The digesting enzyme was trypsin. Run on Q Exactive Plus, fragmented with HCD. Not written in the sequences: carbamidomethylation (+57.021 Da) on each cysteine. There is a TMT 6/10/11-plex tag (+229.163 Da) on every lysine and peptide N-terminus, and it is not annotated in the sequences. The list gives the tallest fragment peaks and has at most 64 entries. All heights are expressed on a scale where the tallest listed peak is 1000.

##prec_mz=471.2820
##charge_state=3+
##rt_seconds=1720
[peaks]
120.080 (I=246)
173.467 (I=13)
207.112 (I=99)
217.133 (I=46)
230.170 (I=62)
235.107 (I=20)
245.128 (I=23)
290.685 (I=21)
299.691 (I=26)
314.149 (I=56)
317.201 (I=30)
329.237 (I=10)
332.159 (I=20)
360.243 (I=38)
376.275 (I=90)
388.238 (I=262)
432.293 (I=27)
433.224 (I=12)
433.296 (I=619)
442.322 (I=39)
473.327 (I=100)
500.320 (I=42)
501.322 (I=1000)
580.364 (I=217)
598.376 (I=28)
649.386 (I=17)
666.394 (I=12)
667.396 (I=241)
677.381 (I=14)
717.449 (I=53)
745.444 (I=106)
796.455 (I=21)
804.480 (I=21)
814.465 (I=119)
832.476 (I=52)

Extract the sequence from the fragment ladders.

The uncharged mass of the precursor at m/z 471.2820 (3+) is 1410.824 Da.

The y ladder begins at 19.018 (water plus a proton) and is read from the C-terminus:
y1 376.275: +357.257 = K(+229.16)
y2 433.296: +57.021 = G
y3 580.364: +147.068 = F
y4 667.396: +87.032 = S
y5 814.465: +147.069 = F
Step from the final y ion to the whole peptide (MH+): 597.37 = an open gap

b-ion ladder, read starting at the N-terminus, from a single proton (1.007):
b1 317.201: +316.194 = S with the terminal +229.16
b2 388.238: +71.037 = A
b3 501.322: +113.084 = L/I
b4 598.376: +97.054 = P
b5 745.444: +147.068 = F
b6 832.476: +87.032 = S
Gap from the last b ion to MH+ - H2O: 561.34 = an open gap

Result: SALPFSFGK, 1410.828 Da (calculated). The ladders do not distinguish L from I.

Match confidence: 0.99
Labelled peaks:
ion	m/z
F immonium	120.080
internal FS-CO	207.112
internal PF-CO	217.133
intact tag	230.170
internal FS	235.107
internal PF	245.128
y3(2+)	290.685
internal PFS-H2O	314.149
b1	317.201
internal PFS	332.159
a2	360.243
y1	376.275
b2	388.238
y2	433.296
a3	473.327
b3	501.322
y3	580.364
b4	598.376
y4-H2O	649.386
y4	667.396
a5	717.449
b5	745.444
y5-H2O	796.455
a6	804.480
y5	814.465
b6	832.476